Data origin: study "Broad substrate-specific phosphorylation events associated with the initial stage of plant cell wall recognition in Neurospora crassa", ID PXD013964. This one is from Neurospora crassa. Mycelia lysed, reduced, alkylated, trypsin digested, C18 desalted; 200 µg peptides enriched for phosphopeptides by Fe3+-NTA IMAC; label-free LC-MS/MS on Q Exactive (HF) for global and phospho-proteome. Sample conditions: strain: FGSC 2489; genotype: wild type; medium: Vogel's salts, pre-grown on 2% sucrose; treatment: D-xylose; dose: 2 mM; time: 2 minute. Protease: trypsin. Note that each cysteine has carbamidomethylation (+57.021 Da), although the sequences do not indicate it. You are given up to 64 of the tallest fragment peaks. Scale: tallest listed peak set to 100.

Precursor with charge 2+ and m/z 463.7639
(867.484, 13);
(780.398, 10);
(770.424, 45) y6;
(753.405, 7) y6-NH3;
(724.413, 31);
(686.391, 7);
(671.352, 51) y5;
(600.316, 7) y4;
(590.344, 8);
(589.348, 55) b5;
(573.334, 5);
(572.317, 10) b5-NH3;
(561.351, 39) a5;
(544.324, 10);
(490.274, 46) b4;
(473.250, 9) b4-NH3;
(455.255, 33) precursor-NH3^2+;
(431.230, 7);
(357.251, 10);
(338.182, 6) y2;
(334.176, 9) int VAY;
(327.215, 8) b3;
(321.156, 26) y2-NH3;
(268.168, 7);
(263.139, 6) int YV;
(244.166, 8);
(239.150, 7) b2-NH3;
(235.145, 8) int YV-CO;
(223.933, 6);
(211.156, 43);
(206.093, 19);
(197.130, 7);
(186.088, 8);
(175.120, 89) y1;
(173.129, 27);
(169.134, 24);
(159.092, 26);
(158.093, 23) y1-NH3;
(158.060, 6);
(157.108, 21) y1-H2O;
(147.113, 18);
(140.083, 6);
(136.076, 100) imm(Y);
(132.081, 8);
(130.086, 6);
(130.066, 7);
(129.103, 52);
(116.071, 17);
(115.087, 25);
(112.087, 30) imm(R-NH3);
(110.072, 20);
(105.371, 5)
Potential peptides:
#1 RVAYVYR (0.99)
Modified residues: none
Chemical formula: C43H67N13O10
Theoretical neutral mass: 925.5134 Da
Backbone bonds with an ion: 6 of 6
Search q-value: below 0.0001
Protein: 60S ribosomal protein L33 (NCU09109, Q7S156)
Protein's organism: Neurospora crassa
Residues the ladder does not order: none